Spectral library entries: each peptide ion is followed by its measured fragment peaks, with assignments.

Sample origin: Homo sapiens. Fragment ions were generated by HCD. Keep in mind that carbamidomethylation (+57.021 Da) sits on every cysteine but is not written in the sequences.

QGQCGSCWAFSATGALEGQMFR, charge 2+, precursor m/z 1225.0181
[
<153.189, 81>
<155.824, 84>
<161.348, 97>
<175.119, 126> <y1>
<228.144, 108>
<240.971, 95>
<243.108, 134>
<270.288, 123>
<278.001, 120>
<299.061, 221>
<355.068, 674>
<358.067, 225>
<359.027, 221>
<361.026, 137>
<384.135, 150>
<431.088, 165>
<453.226, 197> <y3>
<462.253, 139>
<638.309, 658> <y5>
<639.303, 248>
<641.150, 130>
<767.349, 703> <y6>
<857.157, 144>
<880.435, 166> <y7>
<927.767, 162>
<943.874, 174>
<1008.496, 667> <y9>
<1109.545, 673> <y10>
<1180.589, 455> <y11>
<1181.585, 587> <y11 iso1>
<1248.826, 168>
<1267.621, 1000> <y12>
<1386.645, 188>
<1414.678, 800> <y13>
<1485.707, 269> <y14>
<1510.252, 170>
<1827.099, 192>
<2456.042, 249>
]
Confidence: strong, 90%

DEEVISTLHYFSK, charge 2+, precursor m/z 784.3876
[
<110.072, 69> <immonium H>
<129.103, 91> <y1-H2O>
<136.076, 90> <immonium Y>
<181.062, 191>
<183.114, 97> <int. IS-H2O>
<185.129, 99>
<199.073, 90>
<199.182, 139>
<201.089, 85>
<201.124, 98> <int. IS>
<217.083, 592> <a2>
<227.176, 228>
<229.119, 85> <int. EV>
<234.145, 91> <y2>
<241.083, 85> <int. EE-H2O>
<243.135, 194>
<245.078, 1000> <b2>
<259.093, 107> <int. EE>
<295.240, 71>
<298.214, 151>
<301.130, 85> <int. HY>
<312.121, 79>
<314.172, 145>
<330.132, 173>
<340.261, 68>
<356.111, 153> <b3-H2O>
<356.219, 69>
<372.179, 84>
<374.121, 971> <b3>
<381.214, 132> <y3>
<397.208, 77>
<398.210, 100>
<409.247, 104>
<410.249, 150>
<415.227, 71>
<425.205, 102>
<426.208, 133>
<427.259, 83>
<428.261, 119>
<430.188, 77>
<439.232, 120> <y7-H2O++>
<443.215, 108>
<444.219, 141>
<473.190, 268> <b4>
<511.283, 114>
<512.282, 212>
<523.335, 97>
<529.311, 77>
<539.292, 143> <y9-H2O++>
<541.345, 106>
<544.278, 249> <y4>
<556.300, 127>
<557.304, 221>
<602.296, 169>
<625.366, 175>
<670.387, 128>
<681.337, 261> <y5>
<715.382, 77>
<749.366, 124>
<794.423, 104> <y6>
<895.474, 145> <y7>
<982.504, 520> <y8>
<1095.590, 364> <y9>
<1194.652, 90> <y10>
]
Confidence: very strong, 99%